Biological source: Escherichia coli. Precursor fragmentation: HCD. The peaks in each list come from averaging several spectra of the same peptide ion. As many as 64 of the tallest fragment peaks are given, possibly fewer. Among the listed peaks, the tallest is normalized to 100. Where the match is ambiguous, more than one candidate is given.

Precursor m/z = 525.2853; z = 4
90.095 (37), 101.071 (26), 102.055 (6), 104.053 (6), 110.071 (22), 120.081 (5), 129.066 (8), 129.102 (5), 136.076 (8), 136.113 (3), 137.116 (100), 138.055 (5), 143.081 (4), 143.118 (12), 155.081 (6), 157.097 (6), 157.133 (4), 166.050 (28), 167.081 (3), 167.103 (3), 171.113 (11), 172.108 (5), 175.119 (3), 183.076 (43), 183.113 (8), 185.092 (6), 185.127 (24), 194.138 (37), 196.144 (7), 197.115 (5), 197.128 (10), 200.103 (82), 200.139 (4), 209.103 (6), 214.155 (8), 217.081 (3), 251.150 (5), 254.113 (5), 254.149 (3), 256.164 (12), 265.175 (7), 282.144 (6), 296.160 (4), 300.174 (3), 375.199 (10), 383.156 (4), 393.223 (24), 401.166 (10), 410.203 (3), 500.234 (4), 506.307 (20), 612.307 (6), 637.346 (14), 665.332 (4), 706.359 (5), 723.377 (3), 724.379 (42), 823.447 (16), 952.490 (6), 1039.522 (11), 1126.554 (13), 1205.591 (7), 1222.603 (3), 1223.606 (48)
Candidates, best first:
1. AQVAQIAGK(+8)PSSEVSMIHAR(+10): confident, 99%
Mods: a heavy SILAC label on K9 and a heavy SILAC label on R20 | Elemental formula: C76[13C]12H150N22[15N]6O28S | Monoisotopic mass: 2097.1120 Da | Bond coverage: 12 of 19 | Organism: Escherichia coli
Peak assignments:
m/z 101.071: immonium Q
m/z 102.055: immonium E
m/z 104.053: immonium M
m/z 110.071: immonium H
m/z 129.066: int(AG)
m/z 143.118: int(VA-CO)
m/z 157.097: int(PS-CO)
m/z 167.081: int(PS-H2O)
m/z 171.113: int(VA)
m/z 172.108: a2
m/z 183.076: b2-NH3
m/z 185.092: int(PS)
m/z 185.127: y1
m/z 194.138: int(GK(+8))
m/z 197.115: y3^2+
m/z 200.103: b2
m/z 209.103: int(HA)
m/z 217.081: int(SE)
m/z 251.150: int(IH)
m/z 256.164: y2
m/z 265.175: int(AGK(+8))
m/z 282.144: b3-NH3
m/z 393.223: y3
m/z 401.166: int(PSSE)
m/z 500.234: int(PSSEV)
m/z 506.307: y4
m/z 612.307: y11^2+
m/z 637.346: y5
m/z 724.379: y6
m/z 823.447: y7
m/z 952.490: y8
m/z 1039.522: y9
m/z 1126.554: y10
m/z 1205.591: y11-H2O
m/z 1223.606: y11